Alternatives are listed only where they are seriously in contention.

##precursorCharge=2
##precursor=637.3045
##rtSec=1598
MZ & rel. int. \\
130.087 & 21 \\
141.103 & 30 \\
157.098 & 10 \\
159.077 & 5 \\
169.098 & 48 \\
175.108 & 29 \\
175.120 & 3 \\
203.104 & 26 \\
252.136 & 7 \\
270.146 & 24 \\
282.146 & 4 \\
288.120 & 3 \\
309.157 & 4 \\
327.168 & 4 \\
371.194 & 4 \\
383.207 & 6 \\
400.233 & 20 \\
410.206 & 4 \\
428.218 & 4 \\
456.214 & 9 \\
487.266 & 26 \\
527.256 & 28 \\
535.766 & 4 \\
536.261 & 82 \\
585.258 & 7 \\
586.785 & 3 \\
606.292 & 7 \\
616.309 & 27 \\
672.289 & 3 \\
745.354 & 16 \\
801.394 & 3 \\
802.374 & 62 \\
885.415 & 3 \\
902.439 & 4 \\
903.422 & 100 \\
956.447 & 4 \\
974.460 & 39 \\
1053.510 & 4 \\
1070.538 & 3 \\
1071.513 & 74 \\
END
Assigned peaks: {"175.120": "y1 +R", "400.233": "y4 +PGA", "487.266": "y5 +S", "616.309": "y6 +Q(deam)", "745.354": "y7 +E", "802.374": "y8 +G", "903.422": "y9 +T", "974.460": "y10 +A", "1071.513": "y11 +P", "536.261": "y11++", "586.785": "y12++ +T", "203.104": "b2 +TT", "371.194": "b4 +PA", "383.207": "y4-NH3", "885.415": "y9-H2O", "956.447": "y10-H2O", "1053.510": "y11-H2O", "527.256": "y11-H2O++", "282.146": "b3-H2O", "175.108": "a2", "141.103": "int. PA-CO", "159.077": "int. TG", "169.098": "int. PA", "252.136": "int. TPA-H2O", "270.146": "int. TPA", "288.120": "int. TGE", "327.168": "int. PATG", "456.214": "int. PATGE", "585.258": "int. PATGEQ(deam)"}
Likeliest peptide: TTPATGEQ(deam)SPGAR - high, 99%
Mods: deamidation on Q8; Formula: C51H84N16O22; Error: -0.1 ppm; Share of listed intensity explained: 91%; Cleavages seen: 10 of 12

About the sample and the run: Derived from Homo sapiens. Protein cleavage by trypsin. Fragmentation used: HCD.